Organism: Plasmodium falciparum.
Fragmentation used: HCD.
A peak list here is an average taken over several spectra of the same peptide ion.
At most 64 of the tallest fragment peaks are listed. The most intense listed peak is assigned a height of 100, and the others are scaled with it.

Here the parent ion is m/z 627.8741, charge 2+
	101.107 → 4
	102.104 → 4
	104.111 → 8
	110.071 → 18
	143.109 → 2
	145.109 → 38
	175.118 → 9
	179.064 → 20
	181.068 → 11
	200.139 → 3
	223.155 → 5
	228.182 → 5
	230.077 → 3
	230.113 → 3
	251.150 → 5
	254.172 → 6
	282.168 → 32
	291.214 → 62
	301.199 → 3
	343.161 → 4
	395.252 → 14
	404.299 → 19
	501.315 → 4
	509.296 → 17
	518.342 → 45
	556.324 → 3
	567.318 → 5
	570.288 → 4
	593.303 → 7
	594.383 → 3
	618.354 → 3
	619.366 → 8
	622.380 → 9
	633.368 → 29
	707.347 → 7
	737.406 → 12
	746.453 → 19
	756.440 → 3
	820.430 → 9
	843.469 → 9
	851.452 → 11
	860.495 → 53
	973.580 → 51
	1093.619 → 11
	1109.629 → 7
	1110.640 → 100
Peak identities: {"291.21": "y1 +K(+144.10)", "404.30": "y2 +I", "518.34": "y3 +N", "633.37": "y4 +D", "746.45": "y5 +I", "860.50": "y6 +N", "973.58": "y7 +I", "282.17": "b1 +(+144.10)-H", "395.25": "b2 +I", "509.30": "b3 +N", "622.38": "b4 +I", "737.41": "b5 +D", "851.45": "b6 +N", "501.32": "y3-NH3", "843.47": "y6-NH3", "254.17": "a1", "594.38": "a4", "619.37": "precursor-NH3^2", "230.08": "DN internal", "343.16": "NID internal", "110.07": "imm H", "145.11": "cleaved tag"}
Sequences that fit:
1. (+144.10)-HINIDNIK(+144.10) - almost certain
Modified residues: an iTRAQ 4-plex tag on the N-terminus and an iTRAQ 4-plex tag on K8
Elemental formula: C50[13C]6H95N15[15N]2O15
Calculated monoisotopic mass: 1253.7336 Da
Intensity explained: 66%
Backbone bonds with an ion: 7 of 7
Order taken from the database: none